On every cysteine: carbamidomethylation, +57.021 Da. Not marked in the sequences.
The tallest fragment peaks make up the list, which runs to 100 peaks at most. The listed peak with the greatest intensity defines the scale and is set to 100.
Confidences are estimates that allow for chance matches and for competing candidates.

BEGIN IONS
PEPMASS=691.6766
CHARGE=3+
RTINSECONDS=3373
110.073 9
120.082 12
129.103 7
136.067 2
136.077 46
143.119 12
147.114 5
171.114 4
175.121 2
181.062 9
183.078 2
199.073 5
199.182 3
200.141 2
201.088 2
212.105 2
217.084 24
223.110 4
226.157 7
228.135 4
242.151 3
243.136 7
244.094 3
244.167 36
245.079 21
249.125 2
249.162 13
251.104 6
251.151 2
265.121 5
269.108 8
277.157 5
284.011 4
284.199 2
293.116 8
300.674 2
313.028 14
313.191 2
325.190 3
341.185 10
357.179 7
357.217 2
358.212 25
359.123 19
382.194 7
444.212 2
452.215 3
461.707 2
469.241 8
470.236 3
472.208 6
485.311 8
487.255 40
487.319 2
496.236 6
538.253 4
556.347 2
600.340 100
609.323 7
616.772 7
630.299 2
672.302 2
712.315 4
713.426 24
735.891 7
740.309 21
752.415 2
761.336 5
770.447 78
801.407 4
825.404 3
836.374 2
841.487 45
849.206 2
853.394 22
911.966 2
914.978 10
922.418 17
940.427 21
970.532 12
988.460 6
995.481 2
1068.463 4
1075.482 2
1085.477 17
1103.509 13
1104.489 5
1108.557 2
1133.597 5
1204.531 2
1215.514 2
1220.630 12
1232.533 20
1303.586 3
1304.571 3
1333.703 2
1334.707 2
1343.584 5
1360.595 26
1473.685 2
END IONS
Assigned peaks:
H immonium 110.073
y1-H2O 129.103
Y immonium 136.077
internal GI-CO 143.119
y1 147.114
internal GI 171.114
internal EA-H2O 183.078
internal NL-CO 200.141
internal EA 201.088
internal NP 212.105
a2 217.084
internal SY-CO 223.110
y2-H2O 226.157
internal NL 228.135
internal AGI 242.151
internal LE 243.136
internal EN 244.094
y2 244.167
b2 245.079
internal SY 251.104
internal HI 251.151
internal YE-CO 265.121
internal MH 269.108
internal GIL 284.199
internal YE 293.116
y5^2+ 300.674
y3-NH3 341.185
internal ENL 357.179
y6^2+ 357.217
y3 358.212
b3 359.123
internal LMH 382.194
a4 444.212
b8-H2O^2+ 461.707
y4-H2O 469.241
b4 472.208
y4 487.255
internal NLMH 496.236
y5 600.340
b10^2+ 616.772
a6 712.315
y6 713.426
y13^2+ 735.891
b6 740.309
y7 770.447
y14^2+ 801.407
a7 825.404
b7-NH3 836.374
y8 841.487
b7 853.394
y16^2+ 914.978
b8-H2O 922.418
b8 940.427
y9 970.532
b9-H2O 1085.477
y10 1133.597
b10-NH3 1215.514
y11 1220.630
b10 1232.533
y12 1333.703
y12 M+1 1334.707
b12 1360.595
b13 1473.685
Proposed sequence: DENLMHISYEAGILENPK
Reliability: almost certain
Modifications: none; Formula: C90H141N23O31S; Monoisotopic mass: 2071.9885 Da; Share of listed intensity explained: 83%; Protein match: Argininosuccinate synthase (ASS1, P00966); Species: Homo sapiens; Residues the ladder does not order: D1-E2

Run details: The sample is from Homo sapiens. These are HCD spectra.